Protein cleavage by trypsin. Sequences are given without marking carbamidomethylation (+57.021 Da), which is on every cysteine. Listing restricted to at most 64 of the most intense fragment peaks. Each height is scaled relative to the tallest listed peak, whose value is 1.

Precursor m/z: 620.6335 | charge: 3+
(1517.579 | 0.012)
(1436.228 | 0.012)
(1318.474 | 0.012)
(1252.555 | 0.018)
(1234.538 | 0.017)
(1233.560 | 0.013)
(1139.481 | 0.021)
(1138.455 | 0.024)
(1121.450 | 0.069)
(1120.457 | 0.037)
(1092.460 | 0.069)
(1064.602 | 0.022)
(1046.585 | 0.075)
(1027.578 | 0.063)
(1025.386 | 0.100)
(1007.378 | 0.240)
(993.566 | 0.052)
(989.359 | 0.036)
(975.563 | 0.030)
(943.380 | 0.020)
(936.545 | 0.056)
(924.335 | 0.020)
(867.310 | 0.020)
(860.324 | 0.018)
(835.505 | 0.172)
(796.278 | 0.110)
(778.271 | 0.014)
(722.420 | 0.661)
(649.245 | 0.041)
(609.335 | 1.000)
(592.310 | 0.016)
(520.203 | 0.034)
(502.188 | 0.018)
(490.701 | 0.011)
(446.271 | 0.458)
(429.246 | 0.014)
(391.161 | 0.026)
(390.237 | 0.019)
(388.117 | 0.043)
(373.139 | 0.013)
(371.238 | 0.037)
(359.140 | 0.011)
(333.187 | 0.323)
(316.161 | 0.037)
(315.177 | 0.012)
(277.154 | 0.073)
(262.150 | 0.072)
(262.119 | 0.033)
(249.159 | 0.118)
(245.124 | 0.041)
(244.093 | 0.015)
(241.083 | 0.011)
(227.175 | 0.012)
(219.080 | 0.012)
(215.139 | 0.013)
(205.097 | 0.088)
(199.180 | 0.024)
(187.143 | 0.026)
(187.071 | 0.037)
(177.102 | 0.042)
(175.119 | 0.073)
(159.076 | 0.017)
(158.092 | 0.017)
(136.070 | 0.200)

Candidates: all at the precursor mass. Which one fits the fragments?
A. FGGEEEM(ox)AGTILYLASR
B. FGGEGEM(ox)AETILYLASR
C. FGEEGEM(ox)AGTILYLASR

The answer is A. b and y ions matched to peaks: 20 for A, 14 for B and 18 for C.

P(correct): 99%
Peak assignments:
  175.119 y1
  262.150 y2
  333.187 y3
  446.271 y4
  609.335 y5
  722.420 y6
  835.505 y7
  936.545 y8
  993.566 y9
  1064.602 y10
  205.097 b2
  262.119 b3
  391.161 b4
  520.203 b5
  649.245 b6
  796.278 b7
  867.310 b8
  924.335 b9
  1025.386 b10
  1138.455 b11
  158.092 y1-NH3
  245.124 y2-NH3
  315.177 y3-H2O
  316.161 y3-NH3
  429.246 y4-NH3
  592.310 y5-NH3
  975.563 y9-H2O
  1046.585 y10-H2O
  502.188 b5-H2O
  778.271 b7-H2O
  1007.378 b10-H2O
  1120.457 b11-H2O
  177.102 a2
  159.076 internal GT
  187.071 internal GE
  187.143 internal TI-CO
  199.180 internal IL-CO
  215.139 internal TI
  219.080 internal M(ox)A
  227.175 internal IL
  244.093 internal GGE
  249.159 internal LY-CO
  277.154 internal LY
  390.237 internal ILY